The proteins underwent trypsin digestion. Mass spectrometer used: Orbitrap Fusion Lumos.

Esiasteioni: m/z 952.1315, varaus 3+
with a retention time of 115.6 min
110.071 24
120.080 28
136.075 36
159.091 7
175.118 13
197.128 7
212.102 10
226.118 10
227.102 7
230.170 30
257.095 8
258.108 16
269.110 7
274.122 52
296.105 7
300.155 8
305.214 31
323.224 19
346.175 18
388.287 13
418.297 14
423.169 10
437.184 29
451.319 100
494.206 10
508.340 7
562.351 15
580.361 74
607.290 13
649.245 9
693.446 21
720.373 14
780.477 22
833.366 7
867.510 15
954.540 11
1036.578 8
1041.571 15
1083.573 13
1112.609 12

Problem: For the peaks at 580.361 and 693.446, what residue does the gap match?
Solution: Delta = 113.085; match: leucine or isoleucine (L/I) (residue mass 113.084).

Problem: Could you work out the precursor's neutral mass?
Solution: Neutral mass: 2853.373 Da; formula: (m/z − 1.00728) × 3.

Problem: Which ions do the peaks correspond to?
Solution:
y1: 451.319
y2: 580.361
y3: 693.446
y4: 780.477
y5: 867.510
y6: 954.540
y7: 1041.571
y8: 1112.609
b2: 274.122
b3: 437.184
b5: 607.290
b6: 720.373
y2-H2O: 562.351
int(EQ): 258.108
int(ALD): 300.155
int(C(+57.02)YV): 423.169
int(C(+57.02)YVA): 494.206
Imm-F: 120.080
Imm-Y: 136.075
whole tag: 305.214

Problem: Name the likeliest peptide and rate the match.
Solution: LC(+57.02)YVALDFEQEMATAASSSSLEK(+304.21)
Conf.: 99%

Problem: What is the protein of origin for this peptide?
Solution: Actin, cytoplasmic 2 (Actg1, P63260), residues 216 to 238 (not unique: other genes encoding it, 1).

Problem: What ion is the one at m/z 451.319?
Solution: The ion observed at m/z 451.319 is y1. It represents the last residue (K), charge 1+.